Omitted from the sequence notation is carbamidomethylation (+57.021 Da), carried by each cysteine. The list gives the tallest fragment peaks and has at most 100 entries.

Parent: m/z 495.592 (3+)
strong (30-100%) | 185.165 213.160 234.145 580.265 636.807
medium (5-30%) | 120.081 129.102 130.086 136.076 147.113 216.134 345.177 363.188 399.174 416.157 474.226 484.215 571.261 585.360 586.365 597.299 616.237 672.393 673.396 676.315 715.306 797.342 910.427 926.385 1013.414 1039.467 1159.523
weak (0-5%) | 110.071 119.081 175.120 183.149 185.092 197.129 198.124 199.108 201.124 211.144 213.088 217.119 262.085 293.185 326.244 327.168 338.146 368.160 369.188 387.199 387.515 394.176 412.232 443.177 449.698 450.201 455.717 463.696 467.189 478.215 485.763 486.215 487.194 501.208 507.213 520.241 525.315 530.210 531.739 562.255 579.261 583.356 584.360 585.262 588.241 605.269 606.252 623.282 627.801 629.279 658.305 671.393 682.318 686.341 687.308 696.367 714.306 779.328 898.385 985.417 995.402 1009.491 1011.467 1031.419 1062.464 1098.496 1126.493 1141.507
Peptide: LVIPN[Deamidated]RDPTDESK (confident, 99%)
Protein match: Tensin-1 (TNS1, Q9HBL0)
Residues: 1672-1684
Organism: Homo sapiens
Measured neutral mass: 1483.754 Da
Explained peaks:
129.10	y1-H2O
130.09	y1-NH3
147.11	y1
183.15	internal IP-CO
185.09	internal PN[Deamidated]-CO
185.17	a2
199.11	internal PT
211.14	internal IP
213.09	internal PN[Deamidated]
213.16	b2
216.13	y2-H2O
217.12	y2-NH3
234.15	y2
326.24	b3
345.18	y3-H2O
363.19	y3
369.19	internal PN[Deamidated]R
443.18	internal PTDE
474.23	y8^2
478.22	y4
484.22	internal PN[Deamidated]RD
530.21	internal PTDES
531.74	y9^2
571.26	y10-H2O^2
579.26	y5
580.27	y10^2
627.80	y11-H2O^2
636.81	y11^2
658.31	y6-H2O
676.32	y6
682.32	internal PN[Deamidated]RDPT
686.34	y12^2
1062.46	y9
1141.51	y10-H2O
1159.52	y10

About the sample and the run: Derived from Homo sapiens. Sample details: clinical group: histologically normal; time: adult; material: urinary bladder; extract: basic reversed-phase peptide fractionation; method: basic reversed-phase fractionation, LTQ Orbitrap Elite; fraction: 02. Cleaved with trypsin. The method of fragmentation was HCD.